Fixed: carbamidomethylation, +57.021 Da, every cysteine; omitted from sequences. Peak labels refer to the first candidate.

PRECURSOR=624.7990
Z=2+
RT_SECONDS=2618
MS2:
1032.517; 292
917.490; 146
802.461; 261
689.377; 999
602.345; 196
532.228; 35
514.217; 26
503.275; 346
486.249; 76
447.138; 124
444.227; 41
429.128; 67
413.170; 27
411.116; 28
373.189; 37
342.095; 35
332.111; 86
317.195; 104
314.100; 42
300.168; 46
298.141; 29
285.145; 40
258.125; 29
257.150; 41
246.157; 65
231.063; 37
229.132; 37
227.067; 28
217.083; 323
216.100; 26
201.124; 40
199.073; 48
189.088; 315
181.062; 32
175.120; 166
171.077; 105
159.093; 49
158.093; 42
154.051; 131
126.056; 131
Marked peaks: 175.12 -> y1 | 246.16 -> y2 | 317.20 -> y3 | 503.28 -> y4 | 602.35 -> y5 | 689.38 -> y6 | 802.46 -> y7 | 917.49 -> y8 | 1032.52 -> y9 | 217.08 -> b2 | 332.11 -> b3 | 447.14 -> b4 | 158.09 -> y1-NH3 | 229.13 -> y2-NH3 | 300.17 -> y3-NH3 | 486.25 -> y4-NH3 | 199.07 -> b2-H2O | 314.10 -> b3-H2O | 429.13 -> b4-H2O | 189.09 -> a2 | 201.12 -> internal IS | 231.06 -> internal DD | 258.13 -> internal WA | 373.19 -> internal SVW | 444.23 -> internal SVWA | 159.09 -> immonium W
Possible identities:
1. SQ[+0.9840]DDISVWAAR (0.99)
Theoretical neutral mass: 1247.5782 Da
Error: +4.2 ppm
Bond coverage: 9 of 10
Taxon: Homo sapiens
Residues the ladder does not order: S1-Q2

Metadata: Sample from Homo sapiens. Digestion protease: trypsin. Fragmentation mode: HCD.